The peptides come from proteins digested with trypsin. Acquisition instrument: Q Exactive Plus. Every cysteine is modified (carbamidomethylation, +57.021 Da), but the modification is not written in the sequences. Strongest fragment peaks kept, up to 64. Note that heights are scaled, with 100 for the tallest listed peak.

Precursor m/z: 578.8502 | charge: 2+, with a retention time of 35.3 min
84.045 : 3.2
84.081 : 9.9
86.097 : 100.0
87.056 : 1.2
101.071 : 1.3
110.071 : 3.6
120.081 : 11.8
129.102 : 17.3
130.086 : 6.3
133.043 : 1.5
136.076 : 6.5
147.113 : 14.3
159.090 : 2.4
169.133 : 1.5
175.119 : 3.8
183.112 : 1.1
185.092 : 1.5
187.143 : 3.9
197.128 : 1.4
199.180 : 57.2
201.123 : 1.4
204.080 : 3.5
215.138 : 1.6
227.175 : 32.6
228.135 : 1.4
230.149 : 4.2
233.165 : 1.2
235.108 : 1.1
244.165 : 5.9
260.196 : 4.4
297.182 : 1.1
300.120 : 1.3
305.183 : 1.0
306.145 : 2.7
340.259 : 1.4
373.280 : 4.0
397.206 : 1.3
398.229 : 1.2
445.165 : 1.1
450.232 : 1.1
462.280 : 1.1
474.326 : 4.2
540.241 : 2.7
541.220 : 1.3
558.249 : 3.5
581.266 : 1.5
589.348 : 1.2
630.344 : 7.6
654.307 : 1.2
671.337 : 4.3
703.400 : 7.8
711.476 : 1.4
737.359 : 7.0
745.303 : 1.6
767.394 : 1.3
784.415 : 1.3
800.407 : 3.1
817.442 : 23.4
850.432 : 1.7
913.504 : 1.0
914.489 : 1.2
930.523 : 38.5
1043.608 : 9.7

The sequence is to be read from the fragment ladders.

The neutral mass is 1155.686 Da for the 2+ precursor at m/z 578.8502.

y ladder, starting at 19.018 for water plus a proton, read from the C-terminus:
y1 147.113: +128.095 = K
y2 260.196: +113.083 = L/I
y3 373.280: +113.084 = L/I
y4 474.326: +101.046 = T
y6 703.400: +229.074 = a gap that fits D + N (order open)
y7 817.442: +114.042 = N
y8 930.523: +113.081 = L/I
y9 1043.608: +113.085 = L/I
What is left from the last y ion to MH+: 113.09 = L/I

Reading from the N-terminal end, the b series starts at a proton (1.007):
b2 227.175: +226.168 = maybe L/I + L/I
b3 340.259: +113.084 = L/I
b(n) 784.415: +444.156 = an open gap
Gap from the last b ion to MH+ - H2O: 354.27 = an open gap

These singly charged ions give only part of the sequence: LLLN(229.074 Da)TLLK. L stands for leucine or isoleucine, which have the same mass.

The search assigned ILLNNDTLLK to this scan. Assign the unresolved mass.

- ND: calculated 229.070, observed 229.074
Peptide mass: 1155.686 Da (calculated).

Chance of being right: 99%
Explained peaks: 147.113 (y_1), 260.196 (y_2), 373.280 (y_3), 474.326 (y_4), 703.400 (y_6), 817.442 (y_7), 930.523 (y_8), 1043.608 (y_9), 227.175 (b_2), 340.259 (b_3), 784.415 (b_7), 129.102 (y_1-H2O), 130.086 (y_1-NH3), 800.407 (y_7-NH3), 913.504 (y_8-NH3), 767.394 (b_7-NH3), 199.180 (a_2), 187.143 (internal TL-CO), 197.128 (internal TL-H2O), 215.138 (internal TL), 228.135 (internal LN), 445.165 (internal NNDT), 84.081 (imm K-NH3), 86.097 (imm L/I), 87.056 (imm N)